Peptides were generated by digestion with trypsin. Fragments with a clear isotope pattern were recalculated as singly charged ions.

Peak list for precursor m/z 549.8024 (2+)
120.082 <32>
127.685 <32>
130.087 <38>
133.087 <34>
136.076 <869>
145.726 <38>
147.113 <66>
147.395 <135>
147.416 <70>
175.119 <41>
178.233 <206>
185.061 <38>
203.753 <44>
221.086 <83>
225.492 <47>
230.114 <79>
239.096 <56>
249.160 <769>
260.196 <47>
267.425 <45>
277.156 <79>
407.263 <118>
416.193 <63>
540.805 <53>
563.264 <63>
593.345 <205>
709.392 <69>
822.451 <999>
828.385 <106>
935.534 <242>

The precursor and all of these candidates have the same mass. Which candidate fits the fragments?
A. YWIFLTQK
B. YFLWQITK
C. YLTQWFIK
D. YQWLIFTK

C - YLTQWFIK.

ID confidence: very strong
Peaks accounted for: 120.082 = imm(F), 130.087 = y1-NH3, 136.076 = imm(Y), 147.113 = y1, 230.114 = int(TQ), 249.160 = a2, 260.196 = y2, 277.156 = b2, 407.263 = y3, 416.193 = int(TQW), 540.805 = prec-H2O++, 563.264 = int(TQWF), 593.345 = y4, 822.451 = y6, 935.534 = y7